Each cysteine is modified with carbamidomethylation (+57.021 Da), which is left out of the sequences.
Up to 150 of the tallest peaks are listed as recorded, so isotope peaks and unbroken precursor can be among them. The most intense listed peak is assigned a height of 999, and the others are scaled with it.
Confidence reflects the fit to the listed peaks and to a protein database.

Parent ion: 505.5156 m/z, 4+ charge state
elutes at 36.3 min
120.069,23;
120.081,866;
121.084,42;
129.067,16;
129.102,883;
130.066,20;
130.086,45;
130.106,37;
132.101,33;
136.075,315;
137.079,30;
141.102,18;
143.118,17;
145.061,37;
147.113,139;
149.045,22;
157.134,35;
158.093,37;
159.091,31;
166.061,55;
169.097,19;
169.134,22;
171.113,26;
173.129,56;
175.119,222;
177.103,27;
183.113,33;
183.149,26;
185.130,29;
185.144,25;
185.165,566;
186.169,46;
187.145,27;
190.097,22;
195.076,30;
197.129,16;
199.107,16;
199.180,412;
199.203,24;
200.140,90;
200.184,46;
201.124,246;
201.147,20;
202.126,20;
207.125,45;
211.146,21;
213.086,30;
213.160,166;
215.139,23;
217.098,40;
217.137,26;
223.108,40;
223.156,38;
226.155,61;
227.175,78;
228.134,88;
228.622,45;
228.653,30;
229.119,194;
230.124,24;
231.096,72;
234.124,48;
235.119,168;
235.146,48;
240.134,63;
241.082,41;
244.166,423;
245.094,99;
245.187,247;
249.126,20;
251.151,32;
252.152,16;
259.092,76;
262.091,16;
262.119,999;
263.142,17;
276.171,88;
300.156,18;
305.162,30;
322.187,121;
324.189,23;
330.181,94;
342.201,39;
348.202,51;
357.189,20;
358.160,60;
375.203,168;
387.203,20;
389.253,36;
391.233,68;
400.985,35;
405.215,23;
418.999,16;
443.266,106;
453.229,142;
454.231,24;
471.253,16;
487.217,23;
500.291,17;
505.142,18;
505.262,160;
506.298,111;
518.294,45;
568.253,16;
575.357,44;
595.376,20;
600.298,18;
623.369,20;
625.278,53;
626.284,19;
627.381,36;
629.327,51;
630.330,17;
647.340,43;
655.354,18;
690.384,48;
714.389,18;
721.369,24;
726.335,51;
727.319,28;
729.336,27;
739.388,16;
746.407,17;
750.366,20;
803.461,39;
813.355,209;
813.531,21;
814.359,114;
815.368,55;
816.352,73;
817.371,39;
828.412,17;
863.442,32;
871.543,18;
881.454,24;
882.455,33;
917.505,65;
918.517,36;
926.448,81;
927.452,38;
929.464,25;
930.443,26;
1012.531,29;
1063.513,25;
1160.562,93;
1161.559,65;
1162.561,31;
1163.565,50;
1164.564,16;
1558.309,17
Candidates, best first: {"LVEEFKIPHISTGDMFR": "99%"}
Chemical formula: C92H143N23O26S; Precursor error: +1.9 ppm; Share of listed intensity explained: 30%; Observed mass: 2018.033 Da
Peak annotations: 120.081 -> imm. F; 121.084 -> imm. F isotope; 158.093 -> y1-NH3; 175.119 -> y1; 185.165 -> a2; 186.169 -> a2 isotope; 213.160 -> b2; 305.162 -> y2-NH3; 322.187 -> y2; 324.189 -> b3-H2O; 342.201 -> b3; 348.202 -> internal IPH; 358.160 -> internal VEE; 387.203 -> internal EFK-H2O; 389.253 -> internal FKI; 405.215 -> internal EFK; 453.229 -> y3; 454.231 -> y3 isotope; 471.253 -> b4; 568.253 -> y4; 600.298 -> b5-H2O; 625.278 -> y5; 626.284 -> y5 isotope; 726.335 -> y6; 746.407 -> b6; 813.355 -> y7; 814.359 -> y7 isotope; 815.368 -> y7 2nd isotope; 926.448 -> y8; 927.452 -> y8 isotope; 1063.513 -> y9; 1160.562 -> y10; 1161.559 -> y10 isotope; 1162.561 -> y10 2nd isotope

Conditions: Digestion: trypsin. Setup: Q Exactive HF, HCD.